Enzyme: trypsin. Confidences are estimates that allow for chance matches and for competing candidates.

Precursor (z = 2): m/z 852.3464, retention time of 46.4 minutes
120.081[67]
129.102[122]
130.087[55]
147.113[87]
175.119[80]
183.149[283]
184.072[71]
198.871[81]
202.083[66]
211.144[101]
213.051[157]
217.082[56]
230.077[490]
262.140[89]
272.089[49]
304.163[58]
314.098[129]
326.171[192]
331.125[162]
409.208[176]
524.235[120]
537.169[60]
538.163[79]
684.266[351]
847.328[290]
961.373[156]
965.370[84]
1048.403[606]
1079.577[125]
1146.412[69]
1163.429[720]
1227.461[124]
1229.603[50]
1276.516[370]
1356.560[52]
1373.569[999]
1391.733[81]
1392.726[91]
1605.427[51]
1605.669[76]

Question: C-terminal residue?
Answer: K, that is, lysine.

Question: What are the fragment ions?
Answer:
mz,ion
147.113,y1
262.140,y2
409.208,y3
524.235,y4
684.266,y5
847.328,y6
961.373,y7
1048.403,y8
1163.429,y9
1276.516,y10
1373.569,y11
230.077,b2
331.125,b3
129.102,y1-H2O
130.087,y1-NH3
1146.412,y9-NH3
213.051,b2-NH3
314.098,b3-NH3
202.083,a2
183.149,internal PL-CO
211.144,internal PL
217.082,internal DT
326.171,internal PLD
538.163,internal C[+57.0215]DFD
120.081,imm. F

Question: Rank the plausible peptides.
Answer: NDTPLDSNYC[+57.0215]DFDK
Estimated confidence: very strong, 99%
Could also be: -

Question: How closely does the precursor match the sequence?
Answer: +0.1 ppm, based on a calculated m/z of 852.3463.